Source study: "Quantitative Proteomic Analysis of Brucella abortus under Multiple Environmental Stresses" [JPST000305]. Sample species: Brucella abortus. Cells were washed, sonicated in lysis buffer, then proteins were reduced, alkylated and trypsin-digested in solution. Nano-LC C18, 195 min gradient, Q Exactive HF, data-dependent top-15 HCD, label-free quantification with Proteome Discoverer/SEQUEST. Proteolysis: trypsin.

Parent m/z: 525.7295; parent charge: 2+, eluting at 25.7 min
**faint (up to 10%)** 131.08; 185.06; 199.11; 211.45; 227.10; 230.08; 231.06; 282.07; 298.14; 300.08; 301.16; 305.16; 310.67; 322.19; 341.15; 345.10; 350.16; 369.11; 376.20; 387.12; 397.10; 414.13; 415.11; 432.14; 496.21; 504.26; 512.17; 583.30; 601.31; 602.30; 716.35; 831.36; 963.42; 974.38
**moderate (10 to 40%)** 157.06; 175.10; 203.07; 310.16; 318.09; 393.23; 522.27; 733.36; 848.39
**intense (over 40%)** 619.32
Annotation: 322.19 = y2, 393.23 = y3, 522.27 = y4, 619.32 = y5, 733.36 = y6, 848.39 = y7, 963.42 = y8, 203.07 = b2, 318.09 = b3, 432.14 = b4, 305.16 = y2-NH3, 376.20 = y3-NH3, 504.26 = y4-H2O, 601.31 = y5-H2O, 602.30 = y5-NH3, 301.16 = y5-H2O 2+, 831.36 = y7-NH3, 185.06 = b2-H2O, 300.08 = b3-H2O, 414.13 = b4-H2O, 415.11 = b4-NH3, 199.11 = int PE-CO, 227.10 = int PE, 230.08 = int DN, 231.06 = int DD, 298.14 = int PEA, 345.10 = int DDN
Leading candidate: SDDNPEAFR
How sure: 0.99
Alternative assignments: none close
Chemical formula: C43H63N13O18; Calculated monoisotopic mass: 1049.4414 Da; Precursor mass error: +2.9 ppm; Backbone bonds with an ion: 7 of 8; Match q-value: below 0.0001; Source protein: Adenylate kinase (adk, Q57CS9); Protein's organism: Brucella abortus; Measured neutral mass: 1049.444 Da; Order not shown by the fragments: F8-R9